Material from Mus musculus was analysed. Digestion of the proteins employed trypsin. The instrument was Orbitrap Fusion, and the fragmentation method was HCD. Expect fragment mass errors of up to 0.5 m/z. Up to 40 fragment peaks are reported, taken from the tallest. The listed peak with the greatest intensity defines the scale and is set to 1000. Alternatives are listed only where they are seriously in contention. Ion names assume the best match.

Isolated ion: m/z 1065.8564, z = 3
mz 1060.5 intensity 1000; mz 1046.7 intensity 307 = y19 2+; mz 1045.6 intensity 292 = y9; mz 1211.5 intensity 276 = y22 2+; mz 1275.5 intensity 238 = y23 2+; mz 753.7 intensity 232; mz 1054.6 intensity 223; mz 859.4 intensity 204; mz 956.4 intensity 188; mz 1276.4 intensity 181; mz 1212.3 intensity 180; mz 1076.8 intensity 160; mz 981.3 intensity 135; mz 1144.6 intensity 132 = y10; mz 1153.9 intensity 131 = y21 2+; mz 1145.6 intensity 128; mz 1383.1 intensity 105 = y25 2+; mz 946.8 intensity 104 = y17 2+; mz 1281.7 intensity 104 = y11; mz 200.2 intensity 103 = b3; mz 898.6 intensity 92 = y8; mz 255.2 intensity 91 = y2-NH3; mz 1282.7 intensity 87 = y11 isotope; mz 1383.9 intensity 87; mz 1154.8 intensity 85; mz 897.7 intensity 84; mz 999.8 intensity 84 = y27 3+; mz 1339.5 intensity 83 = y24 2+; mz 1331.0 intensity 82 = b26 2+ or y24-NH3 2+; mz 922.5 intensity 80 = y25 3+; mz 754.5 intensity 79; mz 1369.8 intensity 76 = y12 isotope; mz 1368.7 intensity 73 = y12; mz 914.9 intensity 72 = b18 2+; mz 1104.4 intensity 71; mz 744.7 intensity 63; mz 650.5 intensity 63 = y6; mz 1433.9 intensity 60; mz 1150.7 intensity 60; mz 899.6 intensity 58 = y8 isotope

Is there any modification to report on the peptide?
No, none to report.

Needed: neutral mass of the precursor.
3194.547 Da, i.e. (m/z − 1.00728) × 3.

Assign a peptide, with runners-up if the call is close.
AGAMTSQKDTLTVVTADHSHVFTFGGYTPR
Chance of being right: 0.99

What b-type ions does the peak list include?
b3 and b18.